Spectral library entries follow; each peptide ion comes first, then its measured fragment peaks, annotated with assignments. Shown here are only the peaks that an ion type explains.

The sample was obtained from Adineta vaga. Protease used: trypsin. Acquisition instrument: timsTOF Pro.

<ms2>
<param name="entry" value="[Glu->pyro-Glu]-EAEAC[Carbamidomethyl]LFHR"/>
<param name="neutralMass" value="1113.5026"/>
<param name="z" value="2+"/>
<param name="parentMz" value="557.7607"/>
<ms2>
  <pt MZ="274.120" I="28" assignment="internal-C[Carbamidomethyl]L"/>
  <pt MZ="284.125" I="65" assignment="a(3)"/>
  <pt MZ="285.134" I="38" assignment="internal-FH"/>
  <pt MZ="294.110" I="41" assignment="b(3)-H2O"/>
  <pt MZ="295.154" I="59" assignment="y(2)-NH3"/>
  <pt MZ="312.119" I="269" assignment="b(3)"/>
  <pt MZ="312.177" I="410" assignment="y(2)"/>
  <pt MZ="355.160" I="32" assignment="a(4)"/>
  <pt MZ="366.684" I="46" assignment="y(5) 2+"/>
  <pt MZ="383.156" I="433" assignment="b(4)"/>
  <pt MZ="402.203" I="218" assignment="y(6) 2+"/>
  <pt MZ="442.222" I="110" assignment="y(3)-NH3"/>
  <pt MZ="457.720" I="113" assignment="y(7)-H2O 2+"/>
  <pt MZ="459.247" I="943" assignment="y(3)"/>
  <pt MZ="466.722" I="39" assignment="y(7) 2+"/>
  <pt MZ="502.241" I="42" assignment="y(8) 2+"/>
  <pt MZ="543.188" I="269" assignment="b(5)"/>
  <pt MZ="548.757" I="100" assignment="precursor-H2O 2+"/>
  <pt MZ="555.306" I="58" assignment="y(4)-NH3"/>
  <pt MZ="572.331" I="882" assignment="y(4)"/>
  <pt MZ="656.275" I="79" assignment="b(6)"/>
  <pt MZ="715.334" I="166" assignment="y(5)-NH3"/>
  <pt MZ="732.361" I="1000" assignment="y(5)"/>
  <pt MZ="786.369" I="28" assignment="y(6)-NH3"/>
  <pt MZ="803.400" I="552" assignment="y(6)"/>
  <pt MZ="914.431" I="82" assignment="y(7)-H2O"/>
  <pt MZ="932.435" I="110" assignment="y(7)"/>
  <pt MZ="940.396" I="34" assignment="b(8)"/>
  <pt MZ="1003.488" I="50" assignment="y(8)"/>
</ms2>
</ms2>
Estimated probability: 90%

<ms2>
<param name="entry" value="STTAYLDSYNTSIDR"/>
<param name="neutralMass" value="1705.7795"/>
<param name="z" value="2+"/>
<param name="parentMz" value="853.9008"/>
<ms2>
  <pt MZ="272.124" I="271" assignment="b(3)-H2O"/>
  <pt MZ="290.135" I="92" assignment="b(3)"/>
  <pt MZ="336.155" I="113" assignment="internal-TAY"/>
  <pt MZ="343.161" I="505" assignment="b(4)-H2O"/>
  <pt MZ="361.172" I="390" assignment="b(4)"/>
  <pt MZ="392.181" I="64" assignment="internal-YLD"/>
  <pt MZ="403.227" I="58" assignment="y(3)"/>
  <pt MZ="478.228" I="65" assignment="y(8) 2+"/>
  <pt MZ="490.263" I="160" assignment="y(4)"/>
  <pt MZ="496.242" I="205" assignment="a(5)"/>
  <pt MZ="506.228" I="362" assignment="b(5)-H2O"/>
  <pt MZ="524.236" I="538" assignment="b(5)"/>
  <pt MZ="583.286" I="48" assignment="y(10)-H2O 2+"/>
  <pt MZ="591.308" I="252" assignment="y(5)"/>
  <pt MZ="609.324" I="56" assignment="a(6)"/>
  <pt MZ="619.310" I="332" assignment="b(6)-H2O"/>
  <pt MZ="637.317" I="233" assignment="b(6)"/>
  <pt MZ="673.819" I="106" assignment="y(11) 2+"/>
  <pt MZ="674.315" I="154" assignment="y(11) 2+ isotope"/>
  <pt MZ="700.330" I="45" assignment="y(12)-H2O 2+"/>
  <pt MZ="705.354" I="429" assignment="y(6)"/>
  <pt MZ="709.336" I="60" assignment="y(12) 2+"/>
  <pt MZ="734.336" I="61" assignment="b(7)-H2O"/>
  <pt MZ="750.852" I="102" assignment="y(13)-H2O 2+"/>
  <pt MZ="752.350" I="237" assignment="b(7)"/>
  <pt MZ="759.860" I="57" assignment="y(13) 2+"/>
  <pt MZ="839.378" I="65" assignment="b(8)"/>
  <pt MZ="844.892" I="151" assignment="precursor-H2O 2+"/>
  <pt MZ="845.392" I="229" assignment="precursor-NH3 2+"/>
  <pt MZ="868.416" I="308" assignment="y(7)"/>
  <pt MZ="955.448" I="657" assignment="y(8)"/>
  <pt MZ="1070.476" I="1000" assignment="y(9)"/>
  <pt MZ="1183.558" I="717" assignment="y(10)"/>
  <pt MZ="1346.620" I="269" assignment="y(11)"/>
</ms2>
</ms2>
Estimated probability: 99%

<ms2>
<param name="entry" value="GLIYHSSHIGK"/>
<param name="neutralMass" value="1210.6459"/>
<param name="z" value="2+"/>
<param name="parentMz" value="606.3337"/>
<ms2>
  <pt MZ="284.199" I="160" assignment="b(3)"/>
  <pt MZ="312.132" I="233" assignment="internal-HSS"/>
  <pt MZ="317.217" I="138" assignment="y(3)"/>
  <pt MZ="338.182" I="113" assignment="internal-SHI"/>
  <pt MZ="374.198" I="133" assignment="y(7)-H2O 2+"/>
  <pt MZ="383.203" I="212" assignment="y(7) 2+"/>
  <pt MZ="449.189" I="210" assignment="internal-HSSH"/>
  <pt MZ="454.275" I="215" assignment="y(4)"/>
  <pt MZ="464.734" I="203" assignment="y(8) 2+"/>
  <pt MZ="521.277" I="507" assignment="y(9) 2+"/>
  <pt MZ="533.279" I="109" assignment="b(10) 2+"/>
  <pt MZ="541.310" I="292" assignment="y(5)"/>
  <pt MZ="556.325" I="271" assignment="a(5)"/>
  <pt MZ="584.324" I="112" assignment="b(5)"/>
  <pt MZ="597.320" I="211" assignment="precursor-H2O 2+"/>
  <pt MZ="610.338" I="141" assignment="y(6)-H2O"/>
  <pt MZ="628.342" I="1000" assignment="y(6)"/>
  <pt MZ="671.352" I="107" assignment="b(6)"/>
  <pt MZ="747.397" I="137" assignment="y(7)-H2O"/>
  <pt MZ="765.398" I="966" assignment="y(7)"/>
  <pt MZ="867.442" I="191" assignment="a(8)"/>
  <pt MZ="877.435" I="276" assignment="b(8)-H2O"/>
  <pt MZ="895.445" I="240" assignment="b(8)"/>
  <pt MZ="928.464" I="761" assignment="y(8)"/>
  <pt MZ="1008.527" I="236" assignment="b(9)"/>
  <pt MZ="1041.547" I="242" assignment="y(9)"/>
</ms2>
</ms2>
Estimated probability: 99%